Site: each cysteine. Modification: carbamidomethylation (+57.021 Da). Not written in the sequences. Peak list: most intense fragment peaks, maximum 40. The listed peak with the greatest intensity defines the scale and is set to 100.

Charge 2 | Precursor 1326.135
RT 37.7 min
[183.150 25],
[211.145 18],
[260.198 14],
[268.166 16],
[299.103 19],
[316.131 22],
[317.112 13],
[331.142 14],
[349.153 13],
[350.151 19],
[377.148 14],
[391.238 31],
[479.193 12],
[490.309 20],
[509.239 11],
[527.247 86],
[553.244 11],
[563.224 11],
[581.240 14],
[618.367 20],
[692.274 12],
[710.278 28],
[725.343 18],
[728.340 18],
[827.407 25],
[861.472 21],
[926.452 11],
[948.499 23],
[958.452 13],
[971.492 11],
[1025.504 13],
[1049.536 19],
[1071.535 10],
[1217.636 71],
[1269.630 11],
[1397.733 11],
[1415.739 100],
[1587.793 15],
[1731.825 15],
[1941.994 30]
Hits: {"GSSYWEPLGSGDPTPATSGWQVMIK": "very strong"}
Matched intensity: 82%; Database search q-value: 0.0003; Source protein: Plastocyanin-like domain-containing protein (NITMOv2_3660, A0A0K2GHG0); Position in protein: 304-328; Precursor neutral mass: 2650.255 Da; Order not fixed by the main ion series: G1-W5, P7-L8, G9-S10, G11-D12, P13-T14, P15-A16, G19-W20, I24-K25
Peaks accounted for:
260.198 y2
391.238 y3
490.309 y4
618.367 y5
861.472 y7
948.499 y8
1049.536 y9
1217.636 y11
1415.739 y13
1587.793 y15
1731.825 y17
1941.994 y19
971.492 y19(2+)
581.240 b5
710.278 b6
1397.733 y13-H2O
377.148 b4-H2O
563.224 b5-H2O
692.274 b6-H2O
553.244 a5
183.150 internal-PL-CO
211.145 internal-PL
268.166 internal-PLG
316.131 internal-WE
317.112 internal-GSGD
331.142 internal-SGW
350.151 internal-YW
479.193 internal-YWE
527.247 internal-PLGSGD

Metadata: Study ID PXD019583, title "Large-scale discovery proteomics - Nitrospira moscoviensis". The sample comes from Nitrospira moscoviensis. Recorded for this sample: strain: M-1; genome: NZ_CP011801.1; material: cells; medium: NOB mineral salts medium with nitrite; setting: membrane bioreactor, steady state; extract: membrane protein fraction (DDM solubilised). Proteins were digested with trypsin. For these measurements the instrument was Q Exactive.